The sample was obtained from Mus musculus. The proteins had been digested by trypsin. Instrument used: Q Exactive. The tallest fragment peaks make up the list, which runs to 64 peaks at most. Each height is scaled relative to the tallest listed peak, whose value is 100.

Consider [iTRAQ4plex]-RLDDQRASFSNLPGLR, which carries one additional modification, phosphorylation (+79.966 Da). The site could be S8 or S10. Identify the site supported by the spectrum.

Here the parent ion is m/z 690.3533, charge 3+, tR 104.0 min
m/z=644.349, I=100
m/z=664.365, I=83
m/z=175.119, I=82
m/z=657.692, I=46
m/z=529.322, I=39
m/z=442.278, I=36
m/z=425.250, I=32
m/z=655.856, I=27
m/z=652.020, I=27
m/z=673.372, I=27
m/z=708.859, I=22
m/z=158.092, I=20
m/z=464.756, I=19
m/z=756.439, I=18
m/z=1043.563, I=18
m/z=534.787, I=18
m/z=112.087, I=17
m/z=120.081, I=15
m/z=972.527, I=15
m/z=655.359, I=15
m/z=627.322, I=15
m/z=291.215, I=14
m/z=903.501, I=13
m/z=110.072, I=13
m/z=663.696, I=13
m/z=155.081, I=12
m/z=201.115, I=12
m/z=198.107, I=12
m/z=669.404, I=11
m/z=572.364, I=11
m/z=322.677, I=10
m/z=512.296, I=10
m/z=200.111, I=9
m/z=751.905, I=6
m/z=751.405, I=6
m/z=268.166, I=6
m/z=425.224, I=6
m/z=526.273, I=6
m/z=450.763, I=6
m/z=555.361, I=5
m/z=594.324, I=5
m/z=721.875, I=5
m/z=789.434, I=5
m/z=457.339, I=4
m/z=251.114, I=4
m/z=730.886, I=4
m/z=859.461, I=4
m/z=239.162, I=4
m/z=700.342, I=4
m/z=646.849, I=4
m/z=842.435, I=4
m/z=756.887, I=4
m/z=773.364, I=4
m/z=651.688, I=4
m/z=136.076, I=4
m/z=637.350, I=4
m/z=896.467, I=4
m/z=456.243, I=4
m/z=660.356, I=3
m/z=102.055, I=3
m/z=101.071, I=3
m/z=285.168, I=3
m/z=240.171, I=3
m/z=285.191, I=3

The site is S8, and the peptide is written [iTRAQ4plex]-RLDDQRAS[Phospho]FSNLPGLR. Compatible with y(7) at 756.439 and y(8) at 903.501: S8. Not compatible: S10.

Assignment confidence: 99%
Matched peaks: imm. Q at 101.071, imm. R-NH3 at 112.087, imm. F at 120.081, internal-PG at 155.081, y(1)-NH3 at 158.092, y(1) at 175.119, internal-LPG at 268.166, internal-QR at 285.168, b(4)++ at 322.677, y(4)-NH3 at 425.250, y(4) at 442.278, b(6)-NH3++ at 456.243, b(6)++ at 464.756, b(3)-NH3 at 512.296, b(3) at 529.322, b(8)-H3PO4++ at 534.787, y(5) at 555.361, b(4)-NH3 at 627.322, b(4) at 644.349, precursor-H3PO4+++ at 657.692, y(12)-H3PO4++ at 664.365, y(6) at 669.404, b(11)-H3PO4++ at 708.859, y(13)-H3PO4++ at 721.875, y(7) at 756.439, b(14)-H3PO4++ at 842.435, y(8) at 903.501, y(9)-H3PO4 at 972.527, y(10)-H3PO4 at 1043.563